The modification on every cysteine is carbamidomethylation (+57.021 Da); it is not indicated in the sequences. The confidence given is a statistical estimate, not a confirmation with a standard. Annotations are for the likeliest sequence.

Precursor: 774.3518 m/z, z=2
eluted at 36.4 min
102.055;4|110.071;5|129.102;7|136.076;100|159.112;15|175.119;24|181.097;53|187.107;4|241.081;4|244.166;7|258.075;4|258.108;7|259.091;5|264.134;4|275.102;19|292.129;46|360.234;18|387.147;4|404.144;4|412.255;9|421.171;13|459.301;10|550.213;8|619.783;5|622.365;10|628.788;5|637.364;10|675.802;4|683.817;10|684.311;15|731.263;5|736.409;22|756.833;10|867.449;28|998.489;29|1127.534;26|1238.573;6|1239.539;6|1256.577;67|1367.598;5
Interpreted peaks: Imm-E 102.055, Imm-Y 136.076, y1 175.119, internal-EE-H2O 241.081, internal-QE 258.108, internal-EE 259.091, a2 264.134, b2-NH3 275.102, b2 292.129, y3 360.234, internal-QEE 387.147, b3-NH3 404.144, b3 421.171, y4 459.301, b4 550.213, y10-H2O^2 619.783, y5 622.365, y10^2 628.788, y11-H2O^2 683.817, y11-NH3^2 684.311, y6 736.409, y7 867.449, y8 998.489, y9 1127.534, y10-H2O 1238.573, y10-NH3 1239.539, y10 1256.577, y11-NH3 1367.598
Top candidate: YQEEMMNYVGKR, 99%
Mods: none | Explained intensity: 79% | Taxon: Homo sapiens | Observed mass: 1546.689 Da | Order taken from the database: Y1-Q2, G10-K11

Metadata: The analysed material came from Homo sapiens. Recorded for this sample: material: ejaculated spermatozoa. Protease for the digest: trypsin. Fragment ions were generated by HCD.